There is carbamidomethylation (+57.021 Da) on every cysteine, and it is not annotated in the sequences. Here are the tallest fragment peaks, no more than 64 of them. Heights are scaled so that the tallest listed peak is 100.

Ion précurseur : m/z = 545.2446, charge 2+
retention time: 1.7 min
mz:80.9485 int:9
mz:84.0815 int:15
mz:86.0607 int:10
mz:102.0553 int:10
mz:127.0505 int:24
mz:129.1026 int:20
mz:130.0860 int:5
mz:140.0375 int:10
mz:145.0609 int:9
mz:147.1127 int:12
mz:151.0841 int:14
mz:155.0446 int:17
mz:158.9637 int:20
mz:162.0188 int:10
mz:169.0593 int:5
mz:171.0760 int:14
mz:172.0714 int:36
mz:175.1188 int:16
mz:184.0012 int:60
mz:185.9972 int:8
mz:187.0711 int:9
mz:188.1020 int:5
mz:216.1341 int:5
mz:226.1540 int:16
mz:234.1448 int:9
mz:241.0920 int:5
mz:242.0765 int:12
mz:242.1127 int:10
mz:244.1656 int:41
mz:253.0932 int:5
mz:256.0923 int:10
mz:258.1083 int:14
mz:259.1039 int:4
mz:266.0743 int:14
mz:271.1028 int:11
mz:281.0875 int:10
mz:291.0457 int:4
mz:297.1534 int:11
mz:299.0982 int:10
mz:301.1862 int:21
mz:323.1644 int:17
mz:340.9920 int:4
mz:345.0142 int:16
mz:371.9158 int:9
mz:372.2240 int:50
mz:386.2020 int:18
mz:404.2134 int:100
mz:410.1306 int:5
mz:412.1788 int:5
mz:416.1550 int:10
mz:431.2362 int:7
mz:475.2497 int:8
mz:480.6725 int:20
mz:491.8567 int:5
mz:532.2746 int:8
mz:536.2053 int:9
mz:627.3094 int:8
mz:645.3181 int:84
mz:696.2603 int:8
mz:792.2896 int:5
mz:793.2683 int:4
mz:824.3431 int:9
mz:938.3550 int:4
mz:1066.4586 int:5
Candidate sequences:
1) GNSGEP(+15.99)GAP(+15.99)GSK	0.75
Precursor neutral mass: 1088.475 Da
Assignments:
84.0815,Imm-K-17
102.0553,Imm-E
129.1026,y1-18
130.0860,y1-17
147.1127,y1
155.0446,b2-17
172.0714,b2
216.1341,y2-18
234.1448,y2
241.0920,b3-18
242.0765,b3-17
242.1127,int(P(+15.99)GA)
258.1083,int(P(+15.99)GS)
259.1039,b3
299.0982,b4-17
323.1644,y7^2+
386.2020,y4-18
404.2134,y4
412.1788,int(P(+15.99)GAP(+15.99)G)
475.2497,y5
532.2746,y6
627.3094,y7-18
645.3181,y7

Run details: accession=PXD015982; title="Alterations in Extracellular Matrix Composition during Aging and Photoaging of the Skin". The biological source of the sample is Homo sapiens. The sample: material: skin, hip. The digesting enzyme was trypsin. The data come from LTQ Orbitrap Velos.